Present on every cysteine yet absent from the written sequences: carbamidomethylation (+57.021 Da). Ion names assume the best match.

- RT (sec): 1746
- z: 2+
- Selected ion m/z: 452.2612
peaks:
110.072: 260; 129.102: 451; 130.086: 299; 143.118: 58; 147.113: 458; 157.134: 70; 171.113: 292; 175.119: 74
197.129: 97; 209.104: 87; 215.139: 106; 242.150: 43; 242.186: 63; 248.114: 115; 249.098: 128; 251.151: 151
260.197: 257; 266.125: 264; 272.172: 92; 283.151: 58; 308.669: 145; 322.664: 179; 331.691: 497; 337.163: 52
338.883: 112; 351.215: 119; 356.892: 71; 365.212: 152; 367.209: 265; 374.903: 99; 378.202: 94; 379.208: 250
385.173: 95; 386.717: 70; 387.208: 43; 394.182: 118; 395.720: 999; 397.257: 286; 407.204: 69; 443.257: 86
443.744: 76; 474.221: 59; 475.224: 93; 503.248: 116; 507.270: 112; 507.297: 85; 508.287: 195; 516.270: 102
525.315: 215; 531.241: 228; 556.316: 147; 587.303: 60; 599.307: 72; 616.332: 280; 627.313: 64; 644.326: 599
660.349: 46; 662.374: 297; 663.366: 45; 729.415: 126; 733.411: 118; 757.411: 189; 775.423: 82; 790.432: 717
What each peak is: 147.113 y1; 260.197 y2; 397.257 y3; 525.315 y4; 662.374 y5; 331.691 y5²⁺; 733.411 y6; 367.209 y6²⁺; 790.432 y7; 395.720 y7²⁺; 171.113 b2; 242.150 b3; 379.208 b4; 507.270 b5; 644.326 b6; 322.664 b6²⁺; 757.411 b7; 129.102 y1-H2O; 130.086 y1-NH3; 242.186 y2-H2O; 508.287 y4-NH3; 387.208 y7-NH3²⁺; 143.118 a2; 351.215 a4; 616.332 a6; 729.415 a7; 443.257 parent-H2O²⁺; 443.744 parent-NH3²⁺; 209.104 int(AH); 251.151 int(HL); 266.125 int(HQ); 337.163 int(AHQ); 394.182 int(GAHQ); 474.221 int(AHQH); 516.270 int(HQHL); 110.072 Imm-H
Best match: IGAHQHLK, high, 99%
Mods: none | Formula: C40H66N14O10 | Theoretical neutral mass: 902.5086 Da | Precursor error: -0.9 ppm | Share of listed intensity explained: 76% | Protein: Leucine-rich repeat-containing protein 27 (LRRC27, Q9C0I9) | Position in protein: 110-117 | Species: Homo sapiens | Observed mass: 902.508 Da | Order taken from the database: none

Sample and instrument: Source species: Homo sapiens. Fragmentation mode: HCD.